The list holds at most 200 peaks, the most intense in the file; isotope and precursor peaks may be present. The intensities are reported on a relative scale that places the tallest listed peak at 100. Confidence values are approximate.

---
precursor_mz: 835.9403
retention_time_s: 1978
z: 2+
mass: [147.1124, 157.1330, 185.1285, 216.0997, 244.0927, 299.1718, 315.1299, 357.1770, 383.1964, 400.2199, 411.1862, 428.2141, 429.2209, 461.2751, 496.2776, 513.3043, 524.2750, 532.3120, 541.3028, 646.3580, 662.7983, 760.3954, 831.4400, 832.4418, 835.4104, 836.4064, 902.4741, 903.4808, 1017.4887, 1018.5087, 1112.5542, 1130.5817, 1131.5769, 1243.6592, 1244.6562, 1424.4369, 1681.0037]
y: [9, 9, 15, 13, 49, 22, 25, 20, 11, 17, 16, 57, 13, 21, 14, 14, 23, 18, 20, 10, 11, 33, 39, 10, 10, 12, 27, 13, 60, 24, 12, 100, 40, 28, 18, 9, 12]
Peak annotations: [(147.1124, "y(1)"), (157.1330, "a(2)"), (185.1285, "b(2)"), (216.0997, "int GAS"), (244.0927, "int NE"), (299.1718, "b(3)"), (315.1299, "int ANE"), (357.1770, "int NEI"), (400.2199, "a(4)"), (411.1862, "b(4)-NH3"), (428.2141, "b(4)"), (429.2209, "b(4) iso1"), (461.2751, "y(5)"), (513.3043, "a(5)"), (524.2750, "b(5)-NH3"), (532.3120, "y(6)"), (541.3028, "b(5)"), (646.3580, "y(7)"), (760.3954, "y(8)"), (831.4400, "y(9)"), (832.4418, "y(9) iso1"), (902.4741, "y(10)"), (903.4808, "y(10) iso1"), (1017.4887, "y(11)"), (1112.5542, "y(12)-H2O"), (1130.5817, "y(12)"), (1131.5769, "y(12) iso1"), (1243.6592, "y(13)"), (1244.6562, "y(13) iso1")]
Peptide call: LANEILDAANNAGASVK - near certain, 99%
Modifications: none
Bond coverage: 12 of 16

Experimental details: Cleavage enzyme: trypsin. Acquisition: HCD on Q Exactive HF.